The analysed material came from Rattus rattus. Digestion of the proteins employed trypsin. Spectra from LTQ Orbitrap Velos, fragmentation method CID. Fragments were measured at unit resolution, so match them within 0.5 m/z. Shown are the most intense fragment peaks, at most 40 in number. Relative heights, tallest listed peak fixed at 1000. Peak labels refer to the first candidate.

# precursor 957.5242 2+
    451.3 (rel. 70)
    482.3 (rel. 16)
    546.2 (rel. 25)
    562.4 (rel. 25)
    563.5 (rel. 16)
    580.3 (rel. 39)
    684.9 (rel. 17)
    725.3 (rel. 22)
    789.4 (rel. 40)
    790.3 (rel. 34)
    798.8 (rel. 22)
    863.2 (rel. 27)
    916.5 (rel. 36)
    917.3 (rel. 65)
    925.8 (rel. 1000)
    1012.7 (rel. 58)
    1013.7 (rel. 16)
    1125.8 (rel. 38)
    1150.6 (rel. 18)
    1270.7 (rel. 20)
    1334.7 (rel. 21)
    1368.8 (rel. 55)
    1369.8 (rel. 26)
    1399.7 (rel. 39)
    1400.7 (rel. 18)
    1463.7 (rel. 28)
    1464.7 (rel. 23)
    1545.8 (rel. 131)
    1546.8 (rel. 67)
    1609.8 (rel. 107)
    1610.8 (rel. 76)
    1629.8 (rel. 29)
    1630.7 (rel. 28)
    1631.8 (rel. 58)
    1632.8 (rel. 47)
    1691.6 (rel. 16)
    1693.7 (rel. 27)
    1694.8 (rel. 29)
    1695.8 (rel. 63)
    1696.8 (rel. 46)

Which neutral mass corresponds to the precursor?
1913.034 Da, found by subtracting 1.00728 from the m/z and multiplying the difference by 2.

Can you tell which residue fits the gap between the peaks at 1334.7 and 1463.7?
The separation is 129.0, consistent with glutamate (E) at residue mass 129.0.

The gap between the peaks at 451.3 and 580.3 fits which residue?
gap=129.0; residue=glutamate (E); residue mass=129.0

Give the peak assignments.
y1 +K[+304.2054] (451.3), y2 +E (580.3), y3 +K[+304.2054] (1012.7), y4 +L (1125.8), y6 +NE (1368.8), y9 2+ +EQV (863.2), b4 (546.2), b8 (1334.7), b9 +E (1463.7), y2-H2O (562.4), y3 isotope (1013.7), y6 isotope (1369.8), b9 isotope (1464.7)

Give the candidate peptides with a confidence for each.
  [+42.0106]-M[+15.9949]EQVNELK[+304.2054]EK[+304.2054], probability 0.99

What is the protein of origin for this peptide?
Stress-induced-phosphoprotein 1 (Stip1, O35814, Rattus norvegicus), residues 1 to 10.

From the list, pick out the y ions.
y1, y2, y3, y4, y6 and y9.

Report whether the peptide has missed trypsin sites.
n = 1; after K8.